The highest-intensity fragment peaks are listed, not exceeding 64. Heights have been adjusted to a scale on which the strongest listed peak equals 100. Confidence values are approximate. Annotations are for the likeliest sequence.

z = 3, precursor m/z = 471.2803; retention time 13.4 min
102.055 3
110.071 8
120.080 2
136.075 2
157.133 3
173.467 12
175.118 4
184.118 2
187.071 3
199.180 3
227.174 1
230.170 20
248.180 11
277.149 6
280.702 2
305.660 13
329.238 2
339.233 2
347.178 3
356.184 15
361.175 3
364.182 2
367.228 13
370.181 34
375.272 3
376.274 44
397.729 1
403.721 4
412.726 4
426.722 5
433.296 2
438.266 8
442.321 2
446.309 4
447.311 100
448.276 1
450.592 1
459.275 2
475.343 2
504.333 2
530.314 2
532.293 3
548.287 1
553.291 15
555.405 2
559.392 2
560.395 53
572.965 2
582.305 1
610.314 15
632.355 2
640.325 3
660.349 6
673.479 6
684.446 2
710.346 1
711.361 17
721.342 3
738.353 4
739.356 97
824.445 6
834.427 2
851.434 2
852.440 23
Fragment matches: 447.311 is y2, 739.356 is b5, 560.395 is y3, 376.274 is y1, 370.181 is b5²⁺, 852.440 is b6, 230.170 is cleaved tag, 711.361 is a5, 553.291 is b3, 610.314 is b4, 305.660 is b4²⁺, 367.228 is b1, 438.266 is b2, 110.071 is H immonium, 277.149 is b3²⁺, 824.445 is a6, 673.479 is y4, 426.722 is b6²⁺, 199.180 is internal-IL-CO, 102.055 is E immonium, 721.342 is b5-H2O, 361.175 is b5-H2O²⁺, 187.071 is internal-AN[Deamidated], 339.233 is a1, 280.702 is y3²⁺, 834.427 is b6-H2O, 184.118 is b1²⁺, 227.174 is internal-IL
Suggested sequence: [TMT6plex]-HAN[Deamidated]GEILAK[TMT6plex] (99%)
Chemical formula: C57[13C]8H108N14[15N]2O18
Calculated monoisotopic mass: 1410.8237 Da
Precursor mass error: -3.2 ppm
Explained intensity: 81%
Cleavages seen: 8 of 8
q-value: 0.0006
Taxon: Chaetomium thermophilum
Stretches of unproven order: none

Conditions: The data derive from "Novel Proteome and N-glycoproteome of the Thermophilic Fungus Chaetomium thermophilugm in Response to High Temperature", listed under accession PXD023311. Origin (species): Thermochaetoides thermophila. Recorded for this sample: strain: CGMCC 3.17990; material: mycelium; medium: CCM medium; time: 3 days growth; temperature: 30, 50 and 55 °C mixed in one TMT set; fraction: 11. Protease: trypsin. The mass spectrometer used was Q Exactive Plus, with HCD as the fragmentation method.